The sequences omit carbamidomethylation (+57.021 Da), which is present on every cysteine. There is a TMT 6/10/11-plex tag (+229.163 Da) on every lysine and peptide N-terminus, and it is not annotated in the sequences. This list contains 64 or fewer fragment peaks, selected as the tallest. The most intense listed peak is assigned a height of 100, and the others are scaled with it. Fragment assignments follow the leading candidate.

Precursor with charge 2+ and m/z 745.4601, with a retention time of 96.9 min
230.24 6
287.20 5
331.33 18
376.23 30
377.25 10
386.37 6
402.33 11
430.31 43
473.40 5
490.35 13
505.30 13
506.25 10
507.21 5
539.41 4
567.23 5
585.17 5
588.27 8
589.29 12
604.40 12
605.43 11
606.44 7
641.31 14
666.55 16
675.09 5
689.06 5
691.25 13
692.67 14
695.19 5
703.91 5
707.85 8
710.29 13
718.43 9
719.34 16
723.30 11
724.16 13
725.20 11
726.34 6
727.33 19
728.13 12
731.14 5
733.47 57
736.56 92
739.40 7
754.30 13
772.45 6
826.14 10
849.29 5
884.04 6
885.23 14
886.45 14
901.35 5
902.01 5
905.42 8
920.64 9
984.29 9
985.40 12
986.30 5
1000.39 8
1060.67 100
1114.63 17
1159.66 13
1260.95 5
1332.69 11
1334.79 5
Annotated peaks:
376.23 y(1)
490.35 y(2)
589.29 y(3)
1060.67 y(7)
1159.66 y(8)
331.33 b(1)
430.31 b(2)
641.31 b(4)
1114.63 b(8)
718.43 y(4)-H2O
719.34 y(4)-NH3
402.33 a(2)
377.25 y(1) isotope
Putative IDs: {"TVPNIFVNK": "near certain, 99%"}
Modified residues: only the fixed ones | Calculated mass: 1488.9070 Da | Mass error: -0.9 ppm | Bond coverage: 6 of 8 | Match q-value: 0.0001 | Protein: Thioredoxin reductase 3 (Txnrd3, Q99MD6) | Residues: 128-136 | Measured neutral mass: 1488.906 Da | Stretches of unproven order: P3-N4, I5-F6

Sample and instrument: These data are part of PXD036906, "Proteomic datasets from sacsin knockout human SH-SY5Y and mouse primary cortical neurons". The sample comes from Mus musculus. Proteins were cut into peptides with trypsin. For these spectra the fragmentation method was CID. Fragment m/z values are accurate only to about 0.5.